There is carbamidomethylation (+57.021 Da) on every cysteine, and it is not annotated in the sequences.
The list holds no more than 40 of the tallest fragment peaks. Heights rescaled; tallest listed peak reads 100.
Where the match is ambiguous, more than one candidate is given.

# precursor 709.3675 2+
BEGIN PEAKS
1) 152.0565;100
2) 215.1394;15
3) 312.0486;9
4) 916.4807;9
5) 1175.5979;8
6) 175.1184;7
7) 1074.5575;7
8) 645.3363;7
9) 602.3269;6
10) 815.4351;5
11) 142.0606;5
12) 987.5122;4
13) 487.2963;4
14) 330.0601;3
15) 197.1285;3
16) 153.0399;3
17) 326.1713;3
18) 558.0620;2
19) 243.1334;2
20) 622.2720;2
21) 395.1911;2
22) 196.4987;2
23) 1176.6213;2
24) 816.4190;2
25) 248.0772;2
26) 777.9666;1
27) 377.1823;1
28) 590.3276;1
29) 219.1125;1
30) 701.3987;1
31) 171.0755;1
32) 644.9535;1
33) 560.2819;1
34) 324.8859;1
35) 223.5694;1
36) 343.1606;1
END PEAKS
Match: EITSATNVDQAIR, firm
Formula: C58H100N18O23; Monoisotopic mass: 1416.7209 Da; Intensity explained: 32%; Bond coverage: 9 of 12; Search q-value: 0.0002; Organism: Caenorhabditis elegans
Annotation: y1 = 175.1184 | a2 = 215.1394 | b2 = 243.1334 | b3-H2O = 326.1713 | internal VDQ = 343.1606 | y4 = 487.2963 | y5 = 602.3269 | y6 = 701.3987 | y7 = 815.4351 | b8 = 816.4190 | y8 = 916.4807 | y9 = 987.5122 | y10 = 1074.5575 | y11 = 1175.5979

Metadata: The specimen is from Caenorhabditis elegans. Recorded for this sample: material: whole worm lysate, RNA bait pulldown; time: gravid adult; medium: NGM plates with E. coli HB101. Digestion of the proteins employed trypsin. MS instrument: Q Exactive. The peak lists were processed by MaxQuant, which moves fragments of known charge to their 1+ m/z.